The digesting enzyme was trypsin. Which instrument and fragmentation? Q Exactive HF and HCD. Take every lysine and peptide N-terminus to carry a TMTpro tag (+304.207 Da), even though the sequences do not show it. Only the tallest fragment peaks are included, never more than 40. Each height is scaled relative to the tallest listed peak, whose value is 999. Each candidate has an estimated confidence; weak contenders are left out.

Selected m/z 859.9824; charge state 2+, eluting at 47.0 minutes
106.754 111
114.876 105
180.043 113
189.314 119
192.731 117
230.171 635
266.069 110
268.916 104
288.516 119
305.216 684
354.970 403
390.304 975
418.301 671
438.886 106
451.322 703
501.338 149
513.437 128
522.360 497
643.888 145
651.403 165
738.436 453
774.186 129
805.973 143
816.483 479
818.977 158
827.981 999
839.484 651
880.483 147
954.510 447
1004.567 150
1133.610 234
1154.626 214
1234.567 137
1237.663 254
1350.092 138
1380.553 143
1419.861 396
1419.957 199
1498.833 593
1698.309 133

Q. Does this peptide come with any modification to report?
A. Yes, the peptide bears oxidation on M2.

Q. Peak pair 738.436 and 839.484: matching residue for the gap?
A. The observed gap, 101.048, agrees with the residue mass of threonine (T), 101.048.

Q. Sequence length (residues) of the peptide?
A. The peptide has 10 residues.

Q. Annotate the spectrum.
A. precursor-CH4SO++ (827.981) | a1 (390.304) | y1 (451.322) | cleaved tag (305.216) | b1 (418.301) | y5 (839.484) | y2 (522.360) | b5-CH4SO (816.483) | y4 (738.436) | y6 (954.510) | y9-CH4SO (1237.663) | b8-CH4SO (1133.610) | y8 (1154.626) | y3 (651.403) | b7-CH4SO (1004.567) | b2-CH4SO (501.338) | b5 (880.483)

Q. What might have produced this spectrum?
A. IM[Oxidation]SIDTSEAK (99%)